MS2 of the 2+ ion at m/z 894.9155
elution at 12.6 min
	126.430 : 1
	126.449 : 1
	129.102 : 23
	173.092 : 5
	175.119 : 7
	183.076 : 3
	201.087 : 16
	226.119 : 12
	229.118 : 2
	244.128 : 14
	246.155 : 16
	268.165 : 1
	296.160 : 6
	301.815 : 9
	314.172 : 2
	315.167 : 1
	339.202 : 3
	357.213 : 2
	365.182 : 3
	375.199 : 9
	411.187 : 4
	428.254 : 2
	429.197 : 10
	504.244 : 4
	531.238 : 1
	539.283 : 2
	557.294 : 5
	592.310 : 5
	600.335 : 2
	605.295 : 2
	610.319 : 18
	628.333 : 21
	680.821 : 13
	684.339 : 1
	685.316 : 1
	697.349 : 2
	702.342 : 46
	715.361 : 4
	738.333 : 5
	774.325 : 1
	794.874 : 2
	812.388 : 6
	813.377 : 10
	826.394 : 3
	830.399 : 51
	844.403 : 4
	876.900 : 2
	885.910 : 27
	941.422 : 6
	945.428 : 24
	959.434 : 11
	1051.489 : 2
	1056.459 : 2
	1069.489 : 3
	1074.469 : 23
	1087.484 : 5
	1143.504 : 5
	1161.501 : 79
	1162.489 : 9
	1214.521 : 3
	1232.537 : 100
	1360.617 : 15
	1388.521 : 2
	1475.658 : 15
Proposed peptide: EALDKASEDQPTEEAR
Posterior probability: 0.99
Calculated mass: 1787.8174 Da | Backbone bonds with an ion: 14 of 15 | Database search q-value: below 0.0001 | From protein: DUF6987 domain-containing protein (SMACR_01815, A0A8S9A5T4) | Stretches of unproven order: E1-A2
Fragment assignments: y1 = 175.119, y2 = 246.155, y3 = 375.199, y4 = 504.244, y5 = 605.295, y6 = 702.342, y7 = 830.399, y8 = 945.428, y9 = 1074.469, y10 = 1161.501, y11 = 1232.537, y12(2+) = 680.821, y13 = 1475.658, y13(2+) = 738.333, y14(2+) = 794.874, b2 = 201.087, b3 = 314.172, b4 = 429.197, b5 = 557.294, b6 = 628.333, b7 = 715.361, b8 = 844.403, b9 = 959.434, b10 = 1087.484, y6-NH3 = 685.316, y7-H2O = 812.388, y7-NH3 = 813.377, y9-H2O = 1056.459, y10-H2O = 1143.504, y11-H2O = 1214.521, b2-H2O = 183.076, b3-H2O = 296.160, b4-H2O = 411.187, b5-H2O = 539.283, b6-H2O = 610.319, b7-H2O = 697.349, b8-H2O = 826.394, b9-H2O = 941.422, b10-H2O = 1069.489, a2 = 173.092, a6 = 600.335, parent-H2O(2+) = 885.910, internal QP = 226.119, internal LD = 229.118, internal DK = 244.128, internal DKA = 315.167, internal LDK = 357.213

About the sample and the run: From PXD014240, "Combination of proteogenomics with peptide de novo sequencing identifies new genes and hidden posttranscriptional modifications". Sampled organism(s): Sordaria macrospora. Experimental condition: strain: R19027 (wild type); genotype: wild type; genome: PRJNA391581; material: mycelium; time: 7 days; medium: BMM liquid medium; method: trypsin digestion, pH 8. Digestion was done with trypsin.